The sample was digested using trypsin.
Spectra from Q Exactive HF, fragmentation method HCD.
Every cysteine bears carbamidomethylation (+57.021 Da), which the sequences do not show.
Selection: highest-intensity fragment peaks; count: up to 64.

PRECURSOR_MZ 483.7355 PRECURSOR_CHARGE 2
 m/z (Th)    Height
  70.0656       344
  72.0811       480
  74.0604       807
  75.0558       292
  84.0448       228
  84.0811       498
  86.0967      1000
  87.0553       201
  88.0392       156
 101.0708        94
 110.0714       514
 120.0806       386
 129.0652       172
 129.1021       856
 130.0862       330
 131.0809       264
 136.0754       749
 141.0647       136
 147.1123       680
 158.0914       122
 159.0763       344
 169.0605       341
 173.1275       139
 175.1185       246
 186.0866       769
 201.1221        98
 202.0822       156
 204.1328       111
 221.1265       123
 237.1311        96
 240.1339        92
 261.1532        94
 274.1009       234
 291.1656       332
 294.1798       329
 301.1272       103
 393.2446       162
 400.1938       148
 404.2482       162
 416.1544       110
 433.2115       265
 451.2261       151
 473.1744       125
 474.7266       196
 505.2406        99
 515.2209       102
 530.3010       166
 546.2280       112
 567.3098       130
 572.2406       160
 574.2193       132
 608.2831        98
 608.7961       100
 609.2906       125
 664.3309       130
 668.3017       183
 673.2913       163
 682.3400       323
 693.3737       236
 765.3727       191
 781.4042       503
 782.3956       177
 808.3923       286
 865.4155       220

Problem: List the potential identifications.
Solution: TGDYHVFK
Certainty: probable, 90%

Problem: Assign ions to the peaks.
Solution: imm V (72.0811) | a(1) (74.0604) | imm K-NH3 (84.0811) | imm D (88.0392) | imm H (110.0714) | imm F (120.0806) | y(1)-H2O (129.1021) | y(1)-NH3 (130.0862) | a(2) (131.0809) | imm Y (136.0754) | b(2)-H2O (141.0647) | y(1) (147.1123) | b(2) (159.0763) | int HV (237.1311) | b(3) (274.1009) | y(2) (294.1798) | int YH (301.1272) | y(3) (393.2446) | int YHV (400.1938) | int DYH (416.1544) | y(7)^2 (433.2115) | int GDYH (473.1744) | p-H2O^2 (474.7266) | int DYHV (515.2209) | y(4) (530.3010) | a(5) (546.2280) | b(5) (574.2193) | b(6) (673.2913) | y(5) (693.3737) | y(6) (808.3923) | y(7) (865.4155)